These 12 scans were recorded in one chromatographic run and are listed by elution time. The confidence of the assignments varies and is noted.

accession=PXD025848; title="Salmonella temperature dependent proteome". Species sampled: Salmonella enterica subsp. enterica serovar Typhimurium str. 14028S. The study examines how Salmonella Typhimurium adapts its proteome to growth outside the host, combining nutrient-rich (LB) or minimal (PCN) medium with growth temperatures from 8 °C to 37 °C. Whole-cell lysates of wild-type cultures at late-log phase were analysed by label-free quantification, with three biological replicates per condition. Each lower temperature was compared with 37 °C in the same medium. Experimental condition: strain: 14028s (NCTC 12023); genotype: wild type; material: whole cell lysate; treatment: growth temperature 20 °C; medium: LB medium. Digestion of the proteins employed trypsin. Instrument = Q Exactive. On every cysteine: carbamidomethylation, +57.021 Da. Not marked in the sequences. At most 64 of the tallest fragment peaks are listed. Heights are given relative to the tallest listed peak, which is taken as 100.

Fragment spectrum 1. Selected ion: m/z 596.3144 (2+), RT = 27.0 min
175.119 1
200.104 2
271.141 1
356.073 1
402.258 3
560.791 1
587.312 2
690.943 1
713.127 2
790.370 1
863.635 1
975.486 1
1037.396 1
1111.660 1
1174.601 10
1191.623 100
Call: AQAFEKDRAR [good]
Mass error: -1.2 ppm
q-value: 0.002
Ions assigned: y1 = 175.119, b2 = 200.104, b3 = 271.141, y3 = 402.258, y9(2+) = 560.791, parent-H2O(2+) = 587.312, b7 = 790.370, parent = 1191.623

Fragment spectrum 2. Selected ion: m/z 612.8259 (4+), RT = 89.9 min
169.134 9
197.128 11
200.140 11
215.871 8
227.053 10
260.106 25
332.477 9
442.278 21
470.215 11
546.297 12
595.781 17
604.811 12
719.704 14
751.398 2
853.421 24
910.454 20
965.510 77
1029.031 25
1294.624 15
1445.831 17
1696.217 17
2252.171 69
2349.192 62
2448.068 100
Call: VPPVGIADRGELTLNKDEFSYK [tentative]
Ions assigned: a2 = 169.134, b2 = 197.128, b11(2+) = 546.297, y20(3+) = 751.398, y20 = 2252.171, y21 = 2349.192

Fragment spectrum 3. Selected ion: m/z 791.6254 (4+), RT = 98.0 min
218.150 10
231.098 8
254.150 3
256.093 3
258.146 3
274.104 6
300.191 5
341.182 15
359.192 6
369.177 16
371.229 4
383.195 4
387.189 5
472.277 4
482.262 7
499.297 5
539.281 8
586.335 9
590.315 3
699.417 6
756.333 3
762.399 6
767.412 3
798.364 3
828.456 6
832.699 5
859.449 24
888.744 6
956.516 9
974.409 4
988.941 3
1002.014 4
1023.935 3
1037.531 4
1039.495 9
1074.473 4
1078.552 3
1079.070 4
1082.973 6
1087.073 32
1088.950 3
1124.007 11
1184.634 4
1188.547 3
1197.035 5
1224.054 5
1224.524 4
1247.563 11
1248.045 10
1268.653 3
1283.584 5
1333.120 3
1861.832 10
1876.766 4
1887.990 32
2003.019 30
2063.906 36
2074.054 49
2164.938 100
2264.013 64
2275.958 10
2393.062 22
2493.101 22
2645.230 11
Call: ESGLLGLTEVTSDCRYVEDNYATKEDAK [firm]
Mass error: +2.0 ppm
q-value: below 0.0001
Ions assigned: y2 = 218.150, internal TE = 231.098, b3-H2O = 256.093, internal KE = 258.146, b3 = 274.104, a4 = 359.192, b4-H2O = 369.177, b4 = 387.189, b5-H2O = 482.262, b6-H2O = 539.281, y5 = 590.315, y7 = 762.399, y20(3+) = 798.364, y23(3+) = 888.744, y16(2+) = 988.941, y17-NH3(2+) = 1023.935, y9 = 1039.495, y18-NH3(2+) = 1074.473, y18(2+) = 1082.973, y19-NH3(2+) = 1124.007, y20(2+) = 1197.035, y21(2+) = 1247.563, y11 = 1283.584, y15 = 1861.832, y17 = 2063.906, y18 = 2164.938, y19 = 2264.013, y20 = 2393.062
Probable co-eluting peptide: TVVADGIGQGYKEVQEISPNLR, charge 3, m/z 791.75; its peaks: b3 = 300.191, b4 = 371.229, y4 = 499.297, y5 = 586.335, y6 = 699.417, y7 = 828.456, y8 = 956.516, y10 = 1184.634, y17 = 1887.990, y18 = 2003.019, y19 = 2074.054

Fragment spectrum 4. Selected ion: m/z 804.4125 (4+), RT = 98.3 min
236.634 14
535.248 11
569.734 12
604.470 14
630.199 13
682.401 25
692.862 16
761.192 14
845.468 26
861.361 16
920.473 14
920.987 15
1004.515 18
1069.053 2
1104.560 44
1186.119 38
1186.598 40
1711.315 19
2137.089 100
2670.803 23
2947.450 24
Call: STEQGVGALTAATPLEEPAIAEALDGDYRLR [tentative]
Ions assigned: y22(2+) = 1186.598, b22 = 2137.089

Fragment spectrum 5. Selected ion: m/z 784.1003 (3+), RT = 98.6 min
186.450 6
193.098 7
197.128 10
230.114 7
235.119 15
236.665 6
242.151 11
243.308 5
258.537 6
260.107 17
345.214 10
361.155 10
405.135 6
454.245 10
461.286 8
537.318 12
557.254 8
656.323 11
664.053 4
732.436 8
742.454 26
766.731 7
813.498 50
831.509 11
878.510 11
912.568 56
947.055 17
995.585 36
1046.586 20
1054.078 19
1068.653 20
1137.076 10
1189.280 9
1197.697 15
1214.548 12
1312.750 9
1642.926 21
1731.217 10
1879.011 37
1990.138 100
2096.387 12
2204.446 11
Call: MQTPHILIVEDELVTRNTLK [good]
Mass error: +2.7 ppm
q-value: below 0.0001
Ions assigned: internal QT = 230.114, internal PH = 235.119, b2 = 260.107, b3 = 361.155, internal PHIL = 461.286, y9(2+) = 537.318, y17(3+) = 664.053, y6 = 732.436, y7-H2O = 813.498, y7 = 831.509, y15(2+) = 878.510, y16(2+) = 947.055, y17(2+) = 995.585, y14 = 1642.926, y17 = 1990.138

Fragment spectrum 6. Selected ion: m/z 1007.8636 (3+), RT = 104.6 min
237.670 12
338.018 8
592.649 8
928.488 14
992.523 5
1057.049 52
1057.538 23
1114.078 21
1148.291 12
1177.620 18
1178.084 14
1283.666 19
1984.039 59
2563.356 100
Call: LGTDAPLQLEGAQVTTPAFNELRANPAAR [tentative]
Ions assigned: y17(2+) = 928.488, y19(2+) = 992.523, y20(2+) = 1057.049, y22(2+) = 1177.620, y19 = 1984.039

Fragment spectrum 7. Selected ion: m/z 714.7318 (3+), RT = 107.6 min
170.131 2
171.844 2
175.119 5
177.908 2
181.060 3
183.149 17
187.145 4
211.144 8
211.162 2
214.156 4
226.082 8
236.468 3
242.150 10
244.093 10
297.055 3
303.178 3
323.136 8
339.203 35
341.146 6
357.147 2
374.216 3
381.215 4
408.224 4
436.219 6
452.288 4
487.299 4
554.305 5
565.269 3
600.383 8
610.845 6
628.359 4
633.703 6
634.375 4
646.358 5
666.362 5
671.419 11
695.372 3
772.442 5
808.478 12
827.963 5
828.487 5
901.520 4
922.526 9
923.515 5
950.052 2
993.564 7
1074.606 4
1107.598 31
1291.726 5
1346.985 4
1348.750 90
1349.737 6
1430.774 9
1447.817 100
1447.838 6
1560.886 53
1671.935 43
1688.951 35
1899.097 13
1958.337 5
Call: ENPLQIVGAINANHALLAQR [firm]
Mass error: +1.4 ppm
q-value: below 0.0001
Ions assigned: y1 = 175.119, internal PL-CO = 183.149, internal PL = 211.144, internal LQ-CO = 214.156, b2-H2O = 226.082, internal LQ = 242.150, b2 = 244.093, y2 = 303.178, b3-H2O = 323.136, internal PLQ = 339.203, b3 = 341.146, y3 = 374.216, b4-H2O = 436.219, internal PLQI = 452.288, y4 = 487.299, y10(2+) = 554.305, b5-NH3 = 565.269, y5 = 600.383, y11(2+) = 610.845, y18(3+) = 633.703, y12(2+) = 646.358, y13-NH3(2+) = 666.362, y6 = 671.419, b6 = 695.372, y15-NH3(2+) = 772.442, y7 = 808.478, y17(2+) = 901.520, y8 = 922.526, y18(2+) = 950.052, y9 = 993.564, y10 = 1107.598, y12 = 1291.726, y13 = 1348.750, y14-NH3 = 1430.774, y14 = 1447.817, y15 = 1560.886, y16-NH3 = 1671.935, y16 = 1688.951, y18 = 1899.097

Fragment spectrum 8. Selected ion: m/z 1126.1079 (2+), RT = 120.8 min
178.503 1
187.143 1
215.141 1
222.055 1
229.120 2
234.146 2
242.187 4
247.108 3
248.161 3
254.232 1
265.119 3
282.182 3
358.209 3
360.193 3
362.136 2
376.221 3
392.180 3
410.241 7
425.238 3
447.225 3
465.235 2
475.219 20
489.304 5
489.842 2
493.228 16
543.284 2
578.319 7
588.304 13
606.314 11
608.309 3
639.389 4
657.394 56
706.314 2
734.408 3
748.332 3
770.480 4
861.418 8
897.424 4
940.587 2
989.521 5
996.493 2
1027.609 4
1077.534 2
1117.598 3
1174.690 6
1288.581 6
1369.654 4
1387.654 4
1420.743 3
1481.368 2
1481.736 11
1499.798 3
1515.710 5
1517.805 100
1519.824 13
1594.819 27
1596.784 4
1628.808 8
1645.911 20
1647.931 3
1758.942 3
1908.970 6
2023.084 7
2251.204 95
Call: LDYTLKPMDFSGIIPALQTK [firm]
Mass error: +1.9 ppm
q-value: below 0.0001
Ions assigned: internal TL-CO = 187.143, internal TL = 215.141, b2 = 229.120, internal LK = 242.187, internal YT-H2O = 247.108, y2 = 248.161, internal YT = 265.119, internal IPA = 282.182, y3-H2O = 358.209, y3 = 376.221, b3 = 392.180, internal PALQ = 410.241, a4 = 465.235, b4-H2O = 475.219, y4 = 489.304, b4 = 493.228, a5 = 578.319, b5-H2O = 588.304, b5 = 606.314, y6-H2O = 639.389, y6 = 657.394, b6 = 734.408, y7 = 770.480, y9 = 940.587, y10 = 1027.609, b9 = 1077.534, parent-NH3(2+) = 1117.598, y11 = 1174.690, y13 = 1420.743, b13 = 1481.736, y14-H2O = 1499.798, y14 = 1517.805, b14 = 1594.819, y15 = 1645.911, y18 = 2023.084, parent = 2251.204
Probable co-eluting peptide: TGNAPAILQVYEVGTATMMASK, charge 2, m/z 1127.07; its peaks: y2 = 234.146, y9 = 897.424, y10 = 996.493, y13 = 1387.654, y14 = 1515.710, y15 = 1628.808

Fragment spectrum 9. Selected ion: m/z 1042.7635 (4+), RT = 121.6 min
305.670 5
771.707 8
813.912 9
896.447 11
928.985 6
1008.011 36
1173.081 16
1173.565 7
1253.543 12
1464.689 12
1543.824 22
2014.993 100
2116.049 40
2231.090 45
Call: LMEMAERFNMPIITFIDTPGAYPGVGAEERGQSEAIAR [tentative]
Ions assigned: y16(2+) = 813.912, y20(2+) = 1008.011, b10 = 1253.543, y20 = 2014.993, y21 = 2116.049, y22 = 2231.090

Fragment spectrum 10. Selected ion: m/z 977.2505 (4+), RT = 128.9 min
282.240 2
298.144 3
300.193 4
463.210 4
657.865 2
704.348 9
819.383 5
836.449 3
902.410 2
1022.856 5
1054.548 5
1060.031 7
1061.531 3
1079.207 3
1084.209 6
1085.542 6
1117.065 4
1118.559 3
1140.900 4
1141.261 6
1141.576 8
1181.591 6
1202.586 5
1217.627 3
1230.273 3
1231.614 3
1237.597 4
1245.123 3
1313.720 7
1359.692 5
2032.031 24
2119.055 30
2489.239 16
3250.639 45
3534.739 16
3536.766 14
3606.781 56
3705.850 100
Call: TVVADGIGQGYKEVQEISPNLRYVIDELDQICQR [good]
Mass error: +2.6 ppm
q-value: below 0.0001
Ions assigned: b3 = 300.193, y3 = 463.210, y5 = 704.348, y6 = 819.383, y17(2+) = 1060.031, b11 = 1061.531, y27(3+) = 1084.209, y29(3+) = 1140.900, y20(2+) = 1245.123, y16 = 2032.031, y17 = 2119.055, y20 = 2489.239, y27 = 3250.639, y31 = 3606.781, y32 = 3705.850

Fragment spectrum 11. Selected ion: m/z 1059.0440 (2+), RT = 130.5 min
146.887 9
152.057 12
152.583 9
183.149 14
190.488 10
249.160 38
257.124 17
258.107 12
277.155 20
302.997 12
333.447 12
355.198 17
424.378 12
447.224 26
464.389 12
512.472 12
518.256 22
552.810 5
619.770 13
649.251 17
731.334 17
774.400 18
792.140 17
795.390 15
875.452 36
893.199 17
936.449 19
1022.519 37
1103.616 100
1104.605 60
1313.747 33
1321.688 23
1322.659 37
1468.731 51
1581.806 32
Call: YLSTALFADLFTEKELQQ [good]
Mass error: +0.3 ppm
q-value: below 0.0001
Ions assigned: a2 = 249.160, y2-H2O = 257.124, y2-NH3 = 258.107, b2 = 277.155, b4-H2O = 447.224, b5-H2O = 518.256, y6 = 774.400, y7 = 875.452, y8 = 1022.519, y12 = 1468.731, y13 = 1581.806

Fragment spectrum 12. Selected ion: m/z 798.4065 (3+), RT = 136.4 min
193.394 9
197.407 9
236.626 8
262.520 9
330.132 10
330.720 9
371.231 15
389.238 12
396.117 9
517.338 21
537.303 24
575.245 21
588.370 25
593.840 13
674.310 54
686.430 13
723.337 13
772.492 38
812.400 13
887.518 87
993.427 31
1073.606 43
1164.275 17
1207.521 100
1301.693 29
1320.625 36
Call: (pyro)-QGDKYVGFDVDLWDAIAKELK [firm]
Mass error: +1.1 ppm
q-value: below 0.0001
Ions assigned: internal DVD = 330.132, y3-H2O = 371.231, y3 = 389.238, y4 = 517.338, y9(2+) = 537.303, b5 = 575.245, y5 = 588.370, y10(2+) = 593.840, b6 = 674.310, y7 = 772.492, y8 = 887.518, b9 = 993.427, y9 = 1073.606, b11 = 1207.521, y11 = 1301.693, b12 = 1320.625